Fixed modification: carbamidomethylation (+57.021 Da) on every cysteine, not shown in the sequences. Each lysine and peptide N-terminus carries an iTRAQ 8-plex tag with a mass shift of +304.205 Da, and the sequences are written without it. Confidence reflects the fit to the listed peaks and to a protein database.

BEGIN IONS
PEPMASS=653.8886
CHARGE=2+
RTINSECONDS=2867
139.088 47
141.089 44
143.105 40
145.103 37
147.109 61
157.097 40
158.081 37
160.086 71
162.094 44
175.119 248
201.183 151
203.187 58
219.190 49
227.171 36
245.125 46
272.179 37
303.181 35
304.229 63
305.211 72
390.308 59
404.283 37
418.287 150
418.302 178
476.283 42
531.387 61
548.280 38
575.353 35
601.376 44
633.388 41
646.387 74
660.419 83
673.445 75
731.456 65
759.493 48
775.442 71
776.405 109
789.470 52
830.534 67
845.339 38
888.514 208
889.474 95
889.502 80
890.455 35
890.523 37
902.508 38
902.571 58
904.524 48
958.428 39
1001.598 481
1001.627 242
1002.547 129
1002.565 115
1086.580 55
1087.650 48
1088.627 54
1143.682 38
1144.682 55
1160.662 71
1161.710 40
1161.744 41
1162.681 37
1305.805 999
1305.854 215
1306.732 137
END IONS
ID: LIVEMLER
ID confidence: 90%
PTMs: only the fixed ones | Theoretical neutral mass: 1305.7633 Da | Cleavages seen: 5 of 7 | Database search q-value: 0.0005 | Protein match: Microtubule-actin cross-linking factor 1, isoforms 1/2/3/4 (Macf1, Q9QXZ0) | Position in protein: 408-415 | Organism: Mus musculus | Measured neutral mass: 1305.763 Da | Order not shown by the fragments: V3-E4, L6-E7
What each peak is: 175.12 [y1], 305.21 [cleaved tag], 390.31 [a1], 418.30 [b1], 531.39 [b2], 548.28 [y4], 759.49 [b4], 776.41 [y6], 889.47 [y7], 890.52 [b5]

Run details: Material from Mus musculus was analysed. Sample details: material: cultured fibroblast cells; time: 24 h treatment; medium: DMEM with 10% fetal bovine serum; mixed in run: normal NIH-3T3 and Ras-transformed NIH-3T3 cells treated with vehicle (DMSO), geldanamycin, PU-H71 or pochoxime A. Enzyme used for proteolysis: trypsin. MS/MS acquired on TripleTOF 5600.